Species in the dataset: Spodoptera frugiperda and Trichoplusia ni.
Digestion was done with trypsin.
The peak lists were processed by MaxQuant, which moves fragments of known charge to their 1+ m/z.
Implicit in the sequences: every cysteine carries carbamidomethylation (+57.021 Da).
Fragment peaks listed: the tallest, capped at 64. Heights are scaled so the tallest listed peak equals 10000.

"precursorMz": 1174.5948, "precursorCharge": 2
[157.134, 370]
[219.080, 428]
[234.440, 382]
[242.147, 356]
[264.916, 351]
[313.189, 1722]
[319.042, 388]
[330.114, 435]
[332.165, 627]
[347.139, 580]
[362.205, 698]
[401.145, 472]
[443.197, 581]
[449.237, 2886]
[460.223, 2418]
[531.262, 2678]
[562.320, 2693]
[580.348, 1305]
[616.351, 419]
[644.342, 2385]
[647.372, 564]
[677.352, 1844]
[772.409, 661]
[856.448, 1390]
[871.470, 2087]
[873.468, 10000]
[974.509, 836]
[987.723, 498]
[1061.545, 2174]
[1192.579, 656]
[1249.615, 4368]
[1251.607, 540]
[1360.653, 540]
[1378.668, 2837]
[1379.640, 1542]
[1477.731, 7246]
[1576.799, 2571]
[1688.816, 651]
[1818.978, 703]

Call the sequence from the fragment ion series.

The precursor appears at m/z 1174.5948 with charge 2+; its neutral mass is 2347.175 Da.

The y series is read from the C-terminus and starts from water plus a proton (19.018):
y ion 362.205: +343.187 = an unresolved gap
y ion 449.237: +87.032 = S
y ion 562.320: +113.083 = L/I
y ion 677.352: +115.032 = D
y ion 873.468: +196.116 = a gap that fits P + V (order open)
y ion 974.509: +101.041 = T
y ion 1061.545: +87.036 = S
y ion 1192.579: +131.034 = M
y ion 1249.615: +57.036 = G
y ion 1378.668: +129.053 = E
y ion 1477.731: +99.063 = V
y ion 1576.799: +99.068 = V
From the end of the y ladder to the whole peptide (MH+): 771.38 = an unresolved gap

b ladder from the N-terminus, baseline proton = 1.007:
b ion 313.189: +312.182 = an unresolved gap
b ion 460.223: +147.034 = M(+15.99)
b ion 531.262: +71.039 = A
b ion 644.342: +113.080 = L/I
b ion 772.409: +128.067 = Q
b ion 871.470: +99.061 = V

Together the steps give {312.182}M(ox)ALQVVEGMST{196.116}DLS{343.187}, with each open stretch written as its mass. Leu and Ile weigh the same, so both are written L.

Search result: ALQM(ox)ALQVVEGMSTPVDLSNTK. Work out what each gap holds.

ALQ weighs 312.180, for the gap of 312.182.
PV weighs 196.121, for the gap of 196.116.
NTK weighs 343.186, for the gap of 343.187.
Total: 2347.176 Da calculated, 2347.175 Da from the precursor.

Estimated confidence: near certain, 99%
Ions assigned: {"157.134": "a2", "219.080": "internal M(ox)A", "313.189": "b3", "332.165": "internal M(ox)AL", "347.139": "internal QM(ox)A", "362.205": "y3", "443.197": "b4-NH3", "449.237": "y4", "460.223": "b4", "531.262": "b5", "562.320": "y5", "580.348": "b6-CH4SO", "616.351": "a6", "644.342": "b6", "677.352": "y6", "772.409": "b7", "856.448": "y8-NH3", "871.470": "b8", "873.468": "y8", "974.509": "y9", "1061.545": "y10", "1192.579": "y11", "1249.615": "y12", "1360.653": "y13-H2O", "1378.668": "y13", "1477.731": "y14", "1576.799": "y15"}